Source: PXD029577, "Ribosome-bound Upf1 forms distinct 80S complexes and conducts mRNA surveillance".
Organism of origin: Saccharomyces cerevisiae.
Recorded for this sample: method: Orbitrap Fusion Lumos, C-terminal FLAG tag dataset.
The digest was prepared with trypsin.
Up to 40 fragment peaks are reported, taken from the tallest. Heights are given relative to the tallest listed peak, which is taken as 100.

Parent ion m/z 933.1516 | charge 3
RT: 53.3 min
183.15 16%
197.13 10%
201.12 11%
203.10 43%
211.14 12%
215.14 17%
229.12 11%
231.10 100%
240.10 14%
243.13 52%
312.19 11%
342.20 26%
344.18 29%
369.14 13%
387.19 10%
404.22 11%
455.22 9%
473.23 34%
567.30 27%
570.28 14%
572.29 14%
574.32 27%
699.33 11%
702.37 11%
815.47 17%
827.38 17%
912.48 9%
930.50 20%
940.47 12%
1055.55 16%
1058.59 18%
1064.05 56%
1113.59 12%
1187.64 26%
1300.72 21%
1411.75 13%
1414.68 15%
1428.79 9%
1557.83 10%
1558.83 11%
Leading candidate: TEIEVVPLTEEEQIEKDLQGLQEK
Probability: 99%
PTMs: none; Formula: C121H201N29O46; Mass error: +1.8 ppm; Share of listed intensity explained: 88%; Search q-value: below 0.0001; From protein: 27S pre-rRNA (guanosine(2922)-2'-O)-methyltransferase (SPB1, P25582); Position in protein: 339-362; Stretches of unproven order: T1-E2, P7-E11, G20-L21, Q22-K24
Fragment annotation: 183.15 internal PL-CO, 197.13 internal VP, 201.12 internal EV-CO, 203.10 a2, 211.14 internal PL, 215.14 internal LT, 229.12 internal EV, 231.10 b2, 243.13 internal EI, 312.19 internal PLT, 342.20 internal IEV, 344.18 b3, 387.19 y3-NH3, 404.22 y3, 455.22 b4-H2O, 473.23 b4, 570.28 internal PLTEE, 572.29 b5, 574.32 y5, 699.33 internal PLTEEE, 702.37 y6, 815.47 y7, 912.48 y8-H2O, 930.50 y8, 1055.55 y18-NH3²⁺, 1058.59 y9, 1064.05 y18²⁺, 1113.59 y19²⁺, 1187.64 y10, 1300.72 y11, 1411.75 y12-NH3, 1428.79 y12, 1557.83 y13, 1558.83 y13 M+1